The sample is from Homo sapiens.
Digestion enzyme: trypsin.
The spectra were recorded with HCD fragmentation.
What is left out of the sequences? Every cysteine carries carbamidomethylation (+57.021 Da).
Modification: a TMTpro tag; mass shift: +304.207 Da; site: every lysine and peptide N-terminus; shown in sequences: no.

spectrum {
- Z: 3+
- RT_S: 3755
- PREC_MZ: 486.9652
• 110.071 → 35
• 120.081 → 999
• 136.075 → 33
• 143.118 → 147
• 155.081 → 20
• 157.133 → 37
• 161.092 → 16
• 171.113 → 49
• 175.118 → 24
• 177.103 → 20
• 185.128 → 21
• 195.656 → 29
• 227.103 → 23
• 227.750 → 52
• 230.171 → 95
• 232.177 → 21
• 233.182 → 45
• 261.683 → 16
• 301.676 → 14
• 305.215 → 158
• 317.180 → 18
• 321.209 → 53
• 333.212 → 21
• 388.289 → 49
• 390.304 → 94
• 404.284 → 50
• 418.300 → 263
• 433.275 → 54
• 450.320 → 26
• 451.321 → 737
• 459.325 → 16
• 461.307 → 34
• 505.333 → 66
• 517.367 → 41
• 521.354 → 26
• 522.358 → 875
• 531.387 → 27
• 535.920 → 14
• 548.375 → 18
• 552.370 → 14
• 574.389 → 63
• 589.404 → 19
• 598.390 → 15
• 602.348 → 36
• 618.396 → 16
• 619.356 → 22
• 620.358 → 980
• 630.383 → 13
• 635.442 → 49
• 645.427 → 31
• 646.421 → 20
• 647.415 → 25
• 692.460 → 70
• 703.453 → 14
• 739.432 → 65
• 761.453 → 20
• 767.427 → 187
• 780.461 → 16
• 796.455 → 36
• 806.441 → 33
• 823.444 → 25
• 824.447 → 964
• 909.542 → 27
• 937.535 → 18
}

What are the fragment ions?
120.081 -> imm. F, 143.118 -> GL-CO internal, 157.133 -> LA-CO internal, 171.113 -> GL internal, 185.128 -> LA internal, 261.683 -> y_2^2+, 305.215 -> cleaved tag, 390.304 -> a_1, 418.300 -> b_1, 451.321 -> y_1, 505.333 -> b_2, 522.358 -> y_2, 602.348 -> b_3-H2O, 620.358 -> b_3, 635.442 -> y_3, 692.460 -> y_4, 739.432 -> a_4, 767.427 -> b_4, 796.455 -> a_5, 806.441 -> b_5-H2O, 824.447 -> b_5, 909.542 -> a_6, 937.535 -> b_6

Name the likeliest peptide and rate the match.
ISDFGLAK
Est. probability: 0.99

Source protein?
Receptor-interacting serine/threonine-protein kinase 4 (RIPK4, P57078), residues 159 to 166.

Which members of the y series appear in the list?
y1, y2, y3 and y4.

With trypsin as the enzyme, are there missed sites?
No.

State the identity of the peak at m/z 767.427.
The ion observed at m/z 767.427 is b_4. It represents the first 4 residues (ISDF), charge 1+.